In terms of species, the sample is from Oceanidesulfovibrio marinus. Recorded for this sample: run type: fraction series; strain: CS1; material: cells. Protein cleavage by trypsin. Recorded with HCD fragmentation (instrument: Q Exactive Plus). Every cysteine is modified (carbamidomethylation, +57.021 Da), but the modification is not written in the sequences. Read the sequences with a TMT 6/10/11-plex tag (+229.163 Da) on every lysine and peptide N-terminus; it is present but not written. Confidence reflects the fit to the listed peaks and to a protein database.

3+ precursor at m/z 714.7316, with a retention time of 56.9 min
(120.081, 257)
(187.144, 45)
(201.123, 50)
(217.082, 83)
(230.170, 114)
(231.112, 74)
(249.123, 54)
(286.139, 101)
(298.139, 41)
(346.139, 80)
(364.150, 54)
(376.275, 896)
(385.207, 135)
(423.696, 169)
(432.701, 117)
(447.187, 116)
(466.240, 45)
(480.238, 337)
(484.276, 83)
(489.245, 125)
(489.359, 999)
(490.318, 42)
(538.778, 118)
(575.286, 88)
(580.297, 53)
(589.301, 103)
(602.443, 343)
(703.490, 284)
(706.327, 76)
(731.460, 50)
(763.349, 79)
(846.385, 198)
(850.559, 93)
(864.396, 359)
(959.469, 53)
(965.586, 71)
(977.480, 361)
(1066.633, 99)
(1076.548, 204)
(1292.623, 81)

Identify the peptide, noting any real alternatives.
ESEMGTLVTDFTLIK
Match confidence: very strong

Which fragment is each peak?
F immonium: 120.081
int. VT: 201.123
int. SE: 217.082
tag ion: 230.170
int. FT-H2O: 231.112
int. FT: 249.123
int. TDF-H2O: 346.139
int. TDF: 364.150
y1: 376.275
y2: 489.359
b3: 575.286
y3: 602.443
y4: 703.490
b4: 706.327
b5: 763.349
b6-H2O: 846.385
y5: 850.559
b6: 864.396
b7-H2O: 959.469
y6: 965.586
b7: 977.480
y7: 1066.633
b8: 1076.548
b10: 1292.623

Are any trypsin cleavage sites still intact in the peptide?
None present.

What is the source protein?
endopeptidase La (DQK91_03750, A0A6P1ZN64), residues 351 to 365.

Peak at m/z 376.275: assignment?
m/z 376.275 represents y1, namely the last residue (K), charge 1+.